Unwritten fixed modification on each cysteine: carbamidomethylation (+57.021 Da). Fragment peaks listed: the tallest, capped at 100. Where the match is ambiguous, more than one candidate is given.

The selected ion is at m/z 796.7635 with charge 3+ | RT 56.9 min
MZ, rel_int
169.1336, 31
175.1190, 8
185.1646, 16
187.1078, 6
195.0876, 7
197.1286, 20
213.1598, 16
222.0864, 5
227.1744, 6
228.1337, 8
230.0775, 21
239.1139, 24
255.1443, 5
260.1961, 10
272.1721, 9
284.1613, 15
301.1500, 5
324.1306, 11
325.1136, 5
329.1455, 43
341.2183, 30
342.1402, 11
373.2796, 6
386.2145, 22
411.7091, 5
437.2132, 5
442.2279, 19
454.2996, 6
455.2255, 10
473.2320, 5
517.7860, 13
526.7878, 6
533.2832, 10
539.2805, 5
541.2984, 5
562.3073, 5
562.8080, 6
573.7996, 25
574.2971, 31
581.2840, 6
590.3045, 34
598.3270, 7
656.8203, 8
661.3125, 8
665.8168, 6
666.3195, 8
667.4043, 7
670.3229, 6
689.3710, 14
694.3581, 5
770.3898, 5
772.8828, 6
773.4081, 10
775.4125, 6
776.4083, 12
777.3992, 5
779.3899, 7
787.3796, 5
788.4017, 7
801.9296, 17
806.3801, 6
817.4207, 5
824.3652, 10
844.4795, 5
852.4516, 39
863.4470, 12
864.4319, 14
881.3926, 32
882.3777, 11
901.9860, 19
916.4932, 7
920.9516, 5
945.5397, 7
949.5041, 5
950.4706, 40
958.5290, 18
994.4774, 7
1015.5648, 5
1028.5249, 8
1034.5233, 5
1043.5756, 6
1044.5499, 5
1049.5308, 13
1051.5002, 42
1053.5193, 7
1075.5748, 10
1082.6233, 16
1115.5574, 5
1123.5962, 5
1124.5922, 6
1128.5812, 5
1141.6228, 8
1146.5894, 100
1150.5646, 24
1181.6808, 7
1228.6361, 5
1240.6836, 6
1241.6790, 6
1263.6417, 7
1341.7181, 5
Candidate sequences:
  GNSTILVTGGSGYVGSHTVVELLK 0.90
Chemical formula: C105H174N28O35 | Calculated monoisotopic mass: 2387.2696 Da | Mass error: -0.4 ppm | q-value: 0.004 | Species: Psylliodes chrysocephalus | Measured neutral mass: 2387.269 Da | Residues whose order the peaks leave open: G1-I5, G10-G12, G15-E21, L23-K24
Fragment matches:
260.1961: y2
342.1402: b4-H2O
373.2796: y3
455.2255: b5-H2O
473.2320: b5
773.4081: y15^2
801.9296: y16^2
852.4516: y17^2
901.9860: y18^2
958.5290: y19^2
1044.5499: b12
1082.6233: y10
1181.6808: y11

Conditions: Derived from Psylliodes chrysocephalus. Sample details: material: whole body, adult females (pool of 4). The protein sample was treated with trypsin for digestion. Mass spectrometer: Q Exactive. Fragmentation method: HCD.